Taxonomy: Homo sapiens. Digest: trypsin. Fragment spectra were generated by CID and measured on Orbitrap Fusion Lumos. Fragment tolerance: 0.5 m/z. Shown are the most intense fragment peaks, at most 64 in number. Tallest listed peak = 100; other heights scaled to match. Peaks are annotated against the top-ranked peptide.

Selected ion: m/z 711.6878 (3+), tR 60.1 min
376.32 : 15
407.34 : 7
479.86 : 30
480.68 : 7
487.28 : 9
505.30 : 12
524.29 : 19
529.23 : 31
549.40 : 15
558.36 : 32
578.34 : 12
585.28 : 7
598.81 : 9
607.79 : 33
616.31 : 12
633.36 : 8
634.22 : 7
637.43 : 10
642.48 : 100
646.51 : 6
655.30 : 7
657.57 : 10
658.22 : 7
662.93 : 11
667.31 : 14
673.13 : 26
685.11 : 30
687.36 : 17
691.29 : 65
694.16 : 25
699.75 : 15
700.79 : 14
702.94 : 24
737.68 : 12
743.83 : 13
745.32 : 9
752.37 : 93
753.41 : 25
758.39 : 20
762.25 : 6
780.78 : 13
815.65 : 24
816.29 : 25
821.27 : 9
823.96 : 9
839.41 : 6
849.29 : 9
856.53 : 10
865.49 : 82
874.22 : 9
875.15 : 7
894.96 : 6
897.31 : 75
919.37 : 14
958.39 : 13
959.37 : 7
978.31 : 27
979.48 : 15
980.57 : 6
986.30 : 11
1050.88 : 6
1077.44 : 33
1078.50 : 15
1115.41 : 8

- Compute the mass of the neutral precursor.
  2132.042 Da = 3 × (m/z − 1.00728).

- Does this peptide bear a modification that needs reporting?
  Yes, a TMT 6/10/11-plex tag on the N-terminus and phosphorylation on S11.

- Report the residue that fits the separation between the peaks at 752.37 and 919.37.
  The observed gap, 167.00, agrees with the residue mass of serine (S) with phosphorylation, 167.00.

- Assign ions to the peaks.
  y9-H3PO4 2+: 479.86
b3: 487.28
y9 2+ or y10-H3PO4 2+: 529.23
y5: 558.36
y10 2+: 578.34
b10-H2O 2+: 598.81
b10 2+: 607.79
a5: 633.36
y12-H3PO4 2+ or y6-H2O: 637.43
b11-H3PO4 2+ or y11 2+: 642.48
y6: 655.30
b11 2+: 691.29
y7: 752.37
y7 13C: 753.41
b6: 762.25
y14 2+: 780.78
y8-H3PO4 or a7: 821.27
y15 2+: 823.96
b7: 849.29
b15 2+: 894.96
y8: 919.37
y9-H3PO4: 958.39
y9-H3PO4 13C: 959.37
b8: 978.31
b8 13C: 979.48
b9: 1077.44
b9 13C: 1078.50

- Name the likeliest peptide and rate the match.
  (+229.16)-GSISSTSEVHS(+79.97)PPNVGLR
Assignment confidence: very strong
Competing matches: nothing close

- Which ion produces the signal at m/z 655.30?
  For m/z 655.30, the assignment is y6: the last 6 residues (PNVGLR), charge 1+.